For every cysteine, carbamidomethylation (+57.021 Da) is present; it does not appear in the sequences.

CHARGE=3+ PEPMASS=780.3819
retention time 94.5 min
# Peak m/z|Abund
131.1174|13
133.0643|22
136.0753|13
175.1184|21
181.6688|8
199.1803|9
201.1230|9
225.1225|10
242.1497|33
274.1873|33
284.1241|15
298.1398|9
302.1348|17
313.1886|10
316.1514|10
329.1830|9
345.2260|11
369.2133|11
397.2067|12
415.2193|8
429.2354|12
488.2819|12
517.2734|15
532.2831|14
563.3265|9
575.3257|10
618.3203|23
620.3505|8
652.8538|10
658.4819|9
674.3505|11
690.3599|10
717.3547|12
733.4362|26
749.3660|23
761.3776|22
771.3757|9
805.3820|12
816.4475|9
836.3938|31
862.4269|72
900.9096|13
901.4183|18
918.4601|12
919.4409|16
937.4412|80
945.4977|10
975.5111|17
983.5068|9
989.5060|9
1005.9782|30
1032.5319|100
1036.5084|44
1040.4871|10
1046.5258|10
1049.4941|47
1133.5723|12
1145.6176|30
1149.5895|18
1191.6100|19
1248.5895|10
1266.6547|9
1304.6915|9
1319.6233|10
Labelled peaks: 175.1184 [y(1)+]; 575.3257 [y(4)+]; 690.3599 [y(5)+]; 805.3820 [y(6)+]; 918.4601 [y(7)+]; 989.5060 [y(8)+]; 1133.5723 [y(10)+]; 1248.5895 [y(11)+]; 1319.6233 [y(12)+]; 900.9096 [y(17)++]; 1005.9782 [y(19)++]; 1049.4941 [y(20)++]; 242.1497 [b(2)+]; 329.1830 [b(3)+]; 1040.4871 [y(20)-H2O++]; 225.1225 [b(2)-NH3+]; 369.2133 [internal SPLA]; 901.4183 [y(17)++ isotope]
Possible peptides:
  LQSPLAEGSHADGSAIDDTWLR | 98%
Chemical formula: C100H155N29O36; Mass error: +2.1 ppm; Intensity explained: 24%; Bond coverage: 12 of 21; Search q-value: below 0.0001; Taxon: Mycobacterium tuberculosis; Neutral mass: 2338.124 Da
Looks chimeric with: GIIHAAGITNDQLVTSMTGDAVR/3 at m/z 780.74, with 274.1873 [y(2)+]; 345.2260 [y(3)+]; 517.2734 [y(5)+]; 563.3265 [b(6)+]; 618.3203 [y(6)+]; 620.3505 [b(7)+]; 733.4362 [b(8)+]; 836.3938 [y(8)+]; 937.4412 [y(9)+]; 1036.5084 [y(10)+]; 1149.5895 [y(11)+]; 1191.6100 [b(12)+]; 1304.6915 [b(13)+]

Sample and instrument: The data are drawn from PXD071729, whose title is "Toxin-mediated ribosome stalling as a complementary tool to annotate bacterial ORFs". The sample was taken from Mycobacterium tuberculosis H37Rv. The protein sample was treated with trypsin for digestion. The data come from Orbitrap Eclipse.